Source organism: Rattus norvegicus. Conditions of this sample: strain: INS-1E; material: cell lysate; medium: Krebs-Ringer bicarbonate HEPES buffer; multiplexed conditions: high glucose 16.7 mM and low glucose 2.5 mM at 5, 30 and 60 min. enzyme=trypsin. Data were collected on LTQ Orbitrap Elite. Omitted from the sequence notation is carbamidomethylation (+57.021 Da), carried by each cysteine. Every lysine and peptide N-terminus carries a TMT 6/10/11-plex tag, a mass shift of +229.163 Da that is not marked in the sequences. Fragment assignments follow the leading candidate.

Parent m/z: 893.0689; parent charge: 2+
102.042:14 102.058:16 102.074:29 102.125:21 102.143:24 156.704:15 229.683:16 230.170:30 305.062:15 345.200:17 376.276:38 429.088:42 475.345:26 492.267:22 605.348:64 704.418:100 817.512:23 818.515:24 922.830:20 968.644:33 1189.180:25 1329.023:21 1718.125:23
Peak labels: y(1) at 376.28; y(2) at 475.35; y(7) at 968.64; b(1) at 345.20; b(2) at 492.27; b(3) at 605.35; b(4) at 704.42; b(5) at 817.51; whole tag at 230.17
Proposed peptides: {"DFLVIPSPVLVK": "confident"}
Modifications: only the fixed ones
Calculated monoisotopic mass: 1784.1217 Da
Error: +0.8 ppm
Explained intensity: 54%
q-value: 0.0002
Source protein: Phosphatidylinositol 4-kinase alpha (Pi4ka, O08662)
Position in protein: 503-514
Precursor neutral mass: 1784.123 Da
Order taken from the database: P6-L10